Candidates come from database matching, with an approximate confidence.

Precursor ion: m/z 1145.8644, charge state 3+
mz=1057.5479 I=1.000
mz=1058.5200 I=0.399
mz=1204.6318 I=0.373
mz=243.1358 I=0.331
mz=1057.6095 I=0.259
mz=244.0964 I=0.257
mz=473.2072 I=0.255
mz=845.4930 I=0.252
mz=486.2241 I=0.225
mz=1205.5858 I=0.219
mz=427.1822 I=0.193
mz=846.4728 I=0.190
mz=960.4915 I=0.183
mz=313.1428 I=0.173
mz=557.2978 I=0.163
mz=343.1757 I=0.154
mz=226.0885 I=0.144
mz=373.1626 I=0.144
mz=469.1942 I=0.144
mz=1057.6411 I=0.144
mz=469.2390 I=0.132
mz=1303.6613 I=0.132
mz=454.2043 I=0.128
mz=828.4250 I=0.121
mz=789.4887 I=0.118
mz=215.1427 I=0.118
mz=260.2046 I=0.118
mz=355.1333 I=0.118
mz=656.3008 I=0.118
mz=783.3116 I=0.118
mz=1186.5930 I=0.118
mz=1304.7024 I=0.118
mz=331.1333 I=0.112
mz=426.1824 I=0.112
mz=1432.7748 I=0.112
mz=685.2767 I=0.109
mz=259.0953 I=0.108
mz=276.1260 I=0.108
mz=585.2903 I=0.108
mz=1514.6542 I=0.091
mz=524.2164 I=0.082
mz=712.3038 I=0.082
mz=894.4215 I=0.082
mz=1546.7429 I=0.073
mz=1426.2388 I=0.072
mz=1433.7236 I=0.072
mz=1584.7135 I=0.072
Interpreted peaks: 1057.5479 -> y10; 1204.6318 -> y11; 243.1358 -> b2; 244.0964 -> int(EN); 845.4930 -> y8; 486.2241 -> b4; 960.4915 -> y9; 557.2978 -> a5; 469.1942 -> b4-NH3; 1303.6613 -> y12; 828.4250 -> y8-NH3; 215.1427 -> a2; 260.2046 -> y2; 1186.5930 -> y11-H2O; 1432.7748 -> y13; 685.2767 -> b12-NH3++; 259.0953 -> int(EE); 585.2903 -> b5; 1514.6542 -> b13; 1546.7429 -> y14; 1584.7135 -> b14-NH3
Proposed sequence: IEENVEENGEKDQSSNSNEVFPDGAQSELLK (prob. 90%)
PTMs: none; Calculated monoisotopic mass: 3434.5597 Da; Error: +3.4 ppm; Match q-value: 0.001; Observed mass: 3434.571 Da; Order not fixed by the main ion series: I1-E2, E3-N4, E6-Q13, S14-S17, G24-L29, L30-K31

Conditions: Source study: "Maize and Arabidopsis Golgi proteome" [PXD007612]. Organisms in this study: Arabidopsis thaliana and Zea mays. Proteins were digested with trypsin. The instrument used was TripleTOF 5600.